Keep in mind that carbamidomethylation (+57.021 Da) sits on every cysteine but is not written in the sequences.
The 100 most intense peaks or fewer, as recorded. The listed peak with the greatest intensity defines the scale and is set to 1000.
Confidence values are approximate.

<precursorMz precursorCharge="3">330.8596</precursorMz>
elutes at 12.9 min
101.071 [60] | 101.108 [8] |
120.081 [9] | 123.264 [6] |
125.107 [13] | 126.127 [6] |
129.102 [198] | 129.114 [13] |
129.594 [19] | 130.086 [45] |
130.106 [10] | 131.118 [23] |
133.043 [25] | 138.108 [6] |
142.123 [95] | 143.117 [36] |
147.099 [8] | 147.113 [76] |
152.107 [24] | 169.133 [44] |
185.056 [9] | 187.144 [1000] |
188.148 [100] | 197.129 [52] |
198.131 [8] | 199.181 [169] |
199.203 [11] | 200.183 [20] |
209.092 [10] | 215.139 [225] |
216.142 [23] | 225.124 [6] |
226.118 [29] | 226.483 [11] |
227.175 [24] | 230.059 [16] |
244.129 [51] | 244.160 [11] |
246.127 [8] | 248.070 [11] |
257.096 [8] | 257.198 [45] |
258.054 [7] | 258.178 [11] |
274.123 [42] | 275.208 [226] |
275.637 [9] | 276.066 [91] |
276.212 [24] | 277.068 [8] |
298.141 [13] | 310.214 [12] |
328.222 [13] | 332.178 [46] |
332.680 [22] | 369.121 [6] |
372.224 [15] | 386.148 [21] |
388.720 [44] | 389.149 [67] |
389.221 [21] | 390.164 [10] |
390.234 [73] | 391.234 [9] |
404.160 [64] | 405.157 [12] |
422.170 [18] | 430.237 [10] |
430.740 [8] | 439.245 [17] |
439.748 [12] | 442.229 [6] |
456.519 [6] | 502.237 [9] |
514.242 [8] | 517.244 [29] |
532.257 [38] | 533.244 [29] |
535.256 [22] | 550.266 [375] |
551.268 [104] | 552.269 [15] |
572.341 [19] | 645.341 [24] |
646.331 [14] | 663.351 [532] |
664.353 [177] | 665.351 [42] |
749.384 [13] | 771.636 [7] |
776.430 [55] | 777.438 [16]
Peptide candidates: {"ITLICDKK": "very high, 99%"}
Modified residues: only the fixed ones
Precursor error: -1.0 ppm
Backbone bonds with an ion: 7 of 7
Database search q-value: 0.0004
Protein: Protein DIA2 (DIA2, Q08496)
Residues whose order the peaks leave open: none
Peak assignments: imm. K = 101.108; y1-H2O = 129.102; y2-NH3++ = 129.594; y1-NH3 = 130.086; imm. C(cam) = 133.043; y2++ = 138.108; y1 = 147.113; a2 = 187.144; a2 isotope = 188.148; b2-H2O = 197.129; b2-H2O isotope = 198.131; internal LI-CO = 199.181; internal LI-CO isotope = 200.183; b2 = 215.139; b2 isotope = 216.142; internal LI = 227.175; internal DK = 244.129; internal IC-CO = 246.127; internal CD-CO = 248.070; y2-H2O = 257.198; y2-NH3 = 258.178; internal IC = 274.123; y2 = 275.208; y4++ = 275.637; internal CD = 276.066; y2 isotope = 276.212; internal CD isotope = 277.068; b3-H2O = 310.214; b3 = 328.222; y3-H2O = 372.224; y6++ = 388.720; internal ICD = 389.149; y6++ isotope = 389.221; y3 = 390.234; y3 isotope = 391.234; internal CDK = 404.160; y7-H2O++ = 430.237; y7-H2O++ isotope = 430.740; y7++ = 439.245; y7++ isotope = 439.748; internal ICDK = 517.244; y4-H2O = 532.257; y4-NH3 = 533.244; y4 = 550.266; y4 isotope = 551.268; y4 2nd isotope = 552.269; y5-H2O = 645.341; y5 = 663.351; y5 isotope = 664.353; y5 2nd isotope = 665.351; y6 = 776.430; y6 isotope = 777.438

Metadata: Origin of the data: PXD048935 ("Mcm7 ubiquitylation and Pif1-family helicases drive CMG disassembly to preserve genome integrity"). The sample under study is from Saccharomyces cerevisiae. Conditions of this sample: strain: W303 background; material: cell extract immunoprecipitate; time: mid S-phase; extract: IgG immunoprecipitation, gel lane cut into 40 slices. The peptides come from proteins digested with trypsin. Tandem mass spectra were obtained on Orbitrap Exploris 480.